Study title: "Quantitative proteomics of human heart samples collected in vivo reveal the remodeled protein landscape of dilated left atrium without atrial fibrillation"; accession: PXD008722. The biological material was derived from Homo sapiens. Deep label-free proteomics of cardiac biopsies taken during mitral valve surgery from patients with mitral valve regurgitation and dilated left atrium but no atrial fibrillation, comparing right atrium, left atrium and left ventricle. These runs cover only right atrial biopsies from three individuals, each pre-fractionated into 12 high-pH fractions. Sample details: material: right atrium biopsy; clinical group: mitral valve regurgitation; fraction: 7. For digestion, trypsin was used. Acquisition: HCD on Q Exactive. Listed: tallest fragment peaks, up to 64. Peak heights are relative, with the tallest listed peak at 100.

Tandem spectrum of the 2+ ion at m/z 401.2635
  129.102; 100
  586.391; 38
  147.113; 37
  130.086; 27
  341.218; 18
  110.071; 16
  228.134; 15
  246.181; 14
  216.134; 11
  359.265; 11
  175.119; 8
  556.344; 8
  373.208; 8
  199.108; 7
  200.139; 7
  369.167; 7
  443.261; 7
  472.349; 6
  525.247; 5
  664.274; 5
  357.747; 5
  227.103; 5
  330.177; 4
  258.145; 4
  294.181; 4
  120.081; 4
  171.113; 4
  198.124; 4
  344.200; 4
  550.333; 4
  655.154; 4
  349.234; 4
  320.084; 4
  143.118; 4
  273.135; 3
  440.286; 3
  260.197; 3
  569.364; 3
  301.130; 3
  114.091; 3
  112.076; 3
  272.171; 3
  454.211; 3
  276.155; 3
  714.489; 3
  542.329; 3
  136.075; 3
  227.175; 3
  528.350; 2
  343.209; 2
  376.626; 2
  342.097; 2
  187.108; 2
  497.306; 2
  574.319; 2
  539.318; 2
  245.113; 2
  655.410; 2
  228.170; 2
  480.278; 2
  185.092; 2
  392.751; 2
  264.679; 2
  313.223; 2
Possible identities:
#1 SKNILVK | very strong, 99%
Chemical formula: C36H68N10O10; Calculated mass: 800.5120 Da; Intensity explained: 66%; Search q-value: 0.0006; Neutral mass: 800.512 Da; Residues whose order the peaks leave open: none
Fragment ions: 129.10 [y1-H2O], 130.09 [y1-NH3], 147.11 [y1], 198.12 [b2-H2O], 199.11 [b2-NH3], 216.13 [b2], 228.17 [y2-H2O], 246.18 [y2], 330.18 [b3], 341.22 [int NIL], 349.23 [y6-NH3^2+], 357.75 [y6^2+], 359.27 [y3], 392.75 [prec-NH3^2+], 440.29 [int NILV], 443.26 [b4], 472.35 [y4], 528.35 [a5], 539.32 [b5-NH3], 556.34 [b5], 569.36 [y5-NH3], 586.39 [y5], 655.41 [b6], 714.49 [y6]